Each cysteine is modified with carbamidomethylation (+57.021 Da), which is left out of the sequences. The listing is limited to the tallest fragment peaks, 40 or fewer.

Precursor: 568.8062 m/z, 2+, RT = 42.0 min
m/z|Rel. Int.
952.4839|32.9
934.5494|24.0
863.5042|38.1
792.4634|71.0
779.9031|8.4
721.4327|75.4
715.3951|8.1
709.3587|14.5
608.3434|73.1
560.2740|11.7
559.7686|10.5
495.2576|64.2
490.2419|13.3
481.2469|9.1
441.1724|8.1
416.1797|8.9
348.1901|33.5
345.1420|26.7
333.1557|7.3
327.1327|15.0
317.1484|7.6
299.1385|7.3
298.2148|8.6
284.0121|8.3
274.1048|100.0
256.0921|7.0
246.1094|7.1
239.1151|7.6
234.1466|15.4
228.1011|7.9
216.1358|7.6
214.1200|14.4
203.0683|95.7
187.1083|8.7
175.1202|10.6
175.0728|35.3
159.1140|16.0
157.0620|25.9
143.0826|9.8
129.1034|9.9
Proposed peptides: {"SDAAALLFNSK": "very strong"}
Taxon: Homo sapiens
Neutral mass: 1135.598 Da
Interpreted peaks:
mz,ion
129.1034,y1-H2O
143.0826,int AA
175.0728,a2
203.0683,b2
214.1200,int AAA
216.1358,y2-H2O
234.1466,y2
246.1094,a3
256.0921,b3-H2O
274.1048,b3
298.2148,int ALL
317.1484,a4
327.1327,b4-H2O
345.1420,b4
348.1901,y3
416.1797,b5
495.2576,y4
608.3434,y5
721.4327,y6
792.4634,y7
863.5042,y8
934.5494,y9

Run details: The analysed material came from Homo sapiens. Fragmented using HCD.